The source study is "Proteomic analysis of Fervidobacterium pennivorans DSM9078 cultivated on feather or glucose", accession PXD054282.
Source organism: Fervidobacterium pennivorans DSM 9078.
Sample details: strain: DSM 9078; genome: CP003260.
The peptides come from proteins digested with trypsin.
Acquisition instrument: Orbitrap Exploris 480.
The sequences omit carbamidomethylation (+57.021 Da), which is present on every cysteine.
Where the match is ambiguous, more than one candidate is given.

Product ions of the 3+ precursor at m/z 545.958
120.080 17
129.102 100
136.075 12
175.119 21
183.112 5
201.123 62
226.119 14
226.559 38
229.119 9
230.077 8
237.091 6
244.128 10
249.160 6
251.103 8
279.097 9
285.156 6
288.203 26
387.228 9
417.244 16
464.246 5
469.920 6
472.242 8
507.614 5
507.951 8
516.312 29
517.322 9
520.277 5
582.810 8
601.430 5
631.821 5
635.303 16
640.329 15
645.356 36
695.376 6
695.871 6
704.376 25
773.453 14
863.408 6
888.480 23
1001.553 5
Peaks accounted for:
175.119 → y1 +R
288.203 → y2 +L
417.244 → y3 +E
516.312 → y4 +V
645.356 → y5 +E
773.453 → y6 +K
387.228 → y6^2
888.480 → y7 +D
1001.553 → y8 +I
582.810 → y9^2 +Y
640.329 → y10^2 +D
704.376 → y11^2 +K
469.920 → y11^3
507.614 → y12^3 +L
229.119 → b2 +DL
472.242 → b4 +KD
635.303 → b5 +Y
863.408 → b7 +ID
631.821 → y10-17^2
695.376 → y11-18^2
695.871 → y11-17^2
201.123 → a2
244.128 → int(KD)
251.103 → int(DY-28)
279.097 → int(DY)
520.277 → int(LKDY)
136.075 → immonium Y
507.951 → y12^3 iso1
Interpretation: DLKDYIDKEVELR (99%)
Modified residues: none
Calculated mass: 1634.8516 Da
Bonds covered: 12 of 12
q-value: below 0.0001
From protein: Asparagine--tRNA ligase (asnS, H9UDQ9)
Protein positions: 9-21
Taxon: Fervidobacterium pennivorans
Order taken from the database: none